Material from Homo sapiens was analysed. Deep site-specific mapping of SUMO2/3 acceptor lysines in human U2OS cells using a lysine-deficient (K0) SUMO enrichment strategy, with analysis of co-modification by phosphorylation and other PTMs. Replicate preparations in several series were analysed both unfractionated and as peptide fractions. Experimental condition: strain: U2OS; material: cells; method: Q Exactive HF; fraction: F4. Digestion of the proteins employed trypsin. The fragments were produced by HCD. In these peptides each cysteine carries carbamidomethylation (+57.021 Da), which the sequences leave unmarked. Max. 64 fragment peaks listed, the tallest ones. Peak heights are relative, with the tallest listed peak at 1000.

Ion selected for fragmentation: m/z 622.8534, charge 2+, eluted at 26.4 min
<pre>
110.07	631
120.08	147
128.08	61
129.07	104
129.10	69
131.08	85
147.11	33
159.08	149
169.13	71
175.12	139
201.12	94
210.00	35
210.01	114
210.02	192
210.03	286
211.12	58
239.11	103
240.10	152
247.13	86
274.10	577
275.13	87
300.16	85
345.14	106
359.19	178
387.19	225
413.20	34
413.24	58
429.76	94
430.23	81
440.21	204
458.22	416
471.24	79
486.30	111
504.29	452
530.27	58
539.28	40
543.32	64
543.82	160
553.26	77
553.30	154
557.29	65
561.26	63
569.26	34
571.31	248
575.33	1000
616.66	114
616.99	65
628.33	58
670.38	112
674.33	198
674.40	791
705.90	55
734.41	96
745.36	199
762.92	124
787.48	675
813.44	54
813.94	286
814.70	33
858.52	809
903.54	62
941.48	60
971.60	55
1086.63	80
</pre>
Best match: SADIALVAGGSRK, secure, 99%
Modifications: none
Theoretical neutral mass: 1243.6884 Da
Matched intensity: 63%
Protein: Large ribosomal subunit protein uL2m (MRPL2, Q5T653)
Location: 136-148
Fragment assignments:
129.07  int AG
129.10  y1-H2O
131.08  a2
147.11  y1
159.08  b2
274.10  b3
300.16  int ADI
359.19  a4
387.19  b4
413.24  int DIAL
429.76  y9++
430.23  a5
440.21  b5-H2O
458.22  b5
486.30  y10++
504.29  y5
543.32  a6
543.82  y11++
553.30  b6-H2O
571.31  b6
575.33  y6
670.38  b7
674.40  y7
787.48  y8
858.52  y9
971.60  y10
1086.63  y11